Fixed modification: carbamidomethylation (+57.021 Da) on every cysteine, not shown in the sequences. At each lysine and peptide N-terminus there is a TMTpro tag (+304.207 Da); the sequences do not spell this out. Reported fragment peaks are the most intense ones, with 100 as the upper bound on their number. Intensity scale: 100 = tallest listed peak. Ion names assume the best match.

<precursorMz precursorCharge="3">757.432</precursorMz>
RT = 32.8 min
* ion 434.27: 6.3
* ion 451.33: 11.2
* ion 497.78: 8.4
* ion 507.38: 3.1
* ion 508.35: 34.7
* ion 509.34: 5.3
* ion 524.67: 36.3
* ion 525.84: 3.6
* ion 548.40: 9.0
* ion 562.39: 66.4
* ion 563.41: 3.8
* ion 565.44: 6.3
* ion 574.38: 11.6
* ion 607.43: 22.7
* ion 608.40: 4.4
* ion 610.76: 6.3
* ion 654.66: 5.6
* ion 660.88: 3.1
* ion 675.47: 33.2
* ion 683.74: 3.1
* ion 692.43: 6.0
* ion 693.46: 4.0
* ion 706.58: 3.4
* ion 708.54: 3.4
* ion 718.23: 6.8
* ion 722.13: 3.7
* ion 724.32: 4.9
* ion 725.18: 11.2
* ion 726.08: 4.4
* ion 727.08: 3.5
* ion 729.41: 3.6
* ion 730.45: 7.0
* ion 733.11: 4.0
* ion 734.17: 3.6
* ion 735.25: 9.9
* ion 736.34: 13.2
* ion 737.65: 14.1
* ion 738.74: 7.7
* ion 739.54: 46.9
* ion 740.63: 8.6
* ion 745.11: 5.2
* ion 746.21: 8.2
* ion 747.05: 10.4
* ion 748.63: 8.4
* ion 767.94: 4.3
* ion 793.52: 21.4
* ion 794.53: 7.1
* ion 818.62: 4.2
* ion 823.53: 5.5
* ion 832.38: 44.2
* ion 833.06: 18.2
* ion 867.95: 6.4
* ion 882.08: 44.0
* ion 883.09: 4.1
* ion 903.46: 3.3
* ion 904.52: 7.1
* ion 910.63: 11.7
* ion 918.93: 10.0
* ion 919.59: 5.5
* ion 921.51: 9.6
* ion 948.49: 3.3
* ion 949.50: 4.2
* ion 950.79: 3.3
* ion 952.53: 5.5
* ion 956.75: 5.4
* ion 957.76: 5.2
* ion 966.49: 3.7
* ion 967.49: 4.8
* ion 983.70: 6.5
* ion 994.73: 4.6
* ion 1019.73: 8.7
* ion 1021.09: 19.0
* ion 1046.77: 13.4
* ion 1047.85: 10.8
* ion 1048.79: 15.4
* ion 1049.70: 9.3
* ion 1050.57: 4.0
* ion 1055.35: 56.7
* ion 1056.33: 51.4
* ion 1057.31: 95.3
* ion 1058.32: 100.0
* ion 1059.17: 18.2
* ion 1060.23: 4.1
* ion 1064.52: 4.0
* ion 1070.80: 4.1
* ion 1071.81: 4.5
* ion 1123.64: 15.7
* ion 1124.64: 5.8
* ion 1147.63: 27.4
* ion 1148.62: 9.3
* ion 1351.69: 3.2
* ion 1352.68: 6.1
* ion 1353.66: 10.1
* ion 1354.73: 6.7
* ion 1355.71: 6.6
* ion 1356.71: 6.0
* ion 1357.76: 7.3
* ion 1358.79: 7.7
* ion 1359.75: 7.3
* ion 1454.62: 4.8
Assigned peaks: y1 +K = 451.33, y2 +G = 508.35, y3 +V = 607.43, y4 +E = 736.34, y5 +G = 793.52, y6 +Q = 921.51, y8 +PE = 1147.63, y8(2+) = 574.38, y11(2+) +KQE = 918.93, b3 +EKQ = 994.73, b3(2+) = 497.78, b4 +E = 1123.64, b4(2+) = 562.39, b6(2+) +PE = 675.47, b7(2+) +Q = 739.54, b8(2+) +G = 767.94, b9(2+) +E = 832.38, b10(2+) +V = 882.08, b11(2+) +G = 910.63, y2 M+1 = 509.34, y3 M+1 = 608.40, y5 M+1 = 794.53, b4 M+1 = 1124.64, y8 M+1 = 1148.62
Top hit: EKQEPEQGEVGK
Certainty: 0.99
Lower-ranked matches: nothing close
Mods: only the fixed ones; Formula: C80[13C]21H167N19[15N]6O32; Calculated mass: 2269.2736 Da; Backbone bonds with an ion: 9 of 11; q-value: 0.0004; Organism: Homo sapiens; Measured neutral mass: 2269.274 Da

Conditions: The sample comes from Homo sapiens. Sample details: material: retina (macular punch inferior to fovea); mixed in multiplex: post-mortem interval 12 h and 18 h, 7 donors; fraction: high pH fraction 22% acetonitrile. The digest was prepared with trypsin. The measurements used Orbitrap Eclipse as the mass spectrometer and CID for fragmentation. Expect fragment mass errors of up to 0.5 m/z.